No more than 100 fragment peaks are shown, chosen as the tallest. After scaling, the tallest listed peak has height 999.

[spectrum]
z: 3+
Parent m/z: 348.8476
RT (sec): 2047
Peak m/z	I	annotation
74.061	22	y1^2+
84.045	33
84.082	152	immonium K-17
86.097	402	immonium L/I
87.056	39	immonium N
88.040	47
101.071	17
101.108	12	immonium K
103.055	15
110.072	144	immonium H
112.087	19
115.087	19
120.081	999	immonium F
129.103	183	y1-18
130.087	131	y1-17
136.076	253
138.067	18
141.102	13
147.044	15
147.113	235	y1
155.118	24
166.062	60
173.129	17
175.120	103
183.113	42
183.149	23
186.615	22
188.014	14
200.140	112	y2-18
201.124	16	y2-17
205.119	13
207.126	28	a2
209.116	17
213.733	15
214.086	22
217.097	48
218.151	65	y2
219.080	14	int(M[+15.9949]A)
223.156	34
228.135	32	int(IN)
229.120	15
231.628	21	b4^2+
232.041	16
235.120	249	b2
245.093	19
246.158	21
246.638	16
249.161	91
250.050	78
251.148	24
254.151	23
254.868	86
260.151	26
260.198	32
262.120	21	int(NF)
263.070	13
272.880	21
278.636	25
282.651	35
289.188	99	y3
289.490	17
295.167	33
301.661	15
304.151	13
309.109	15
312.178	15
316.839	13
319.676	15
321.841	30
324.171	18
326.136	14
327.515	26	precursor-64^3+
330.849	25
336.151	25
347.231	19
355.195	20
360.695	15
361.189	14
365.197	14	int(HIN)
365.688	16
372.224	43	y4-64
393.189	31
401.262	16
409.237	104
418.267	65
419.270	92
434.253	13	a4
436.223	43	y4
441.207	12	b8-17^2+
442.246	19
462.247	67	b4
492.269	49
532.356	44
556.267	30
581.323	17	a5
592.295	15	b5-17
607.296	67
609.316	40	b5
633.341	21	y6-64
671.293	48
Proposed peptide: PHINFM[+15.9949]AAK (0.99)
PTMs: oxidation on M6 | Formula: C47H73N13O12S | Theoretical neutral mass: 1043.5222 Da | Precursor error: -1.2 ppm | Matched intensity: 58% | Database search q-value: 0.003 | Order not shown by the fragments: P1-H2, I3-N4

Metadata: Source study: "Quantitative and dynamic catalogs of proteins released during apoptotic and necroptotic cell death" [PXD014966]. Species: Homo sapiens. Sample conditions: time: 7 h; method: label-free. enzyme=trypsin. Precursor fragmentation: HCD.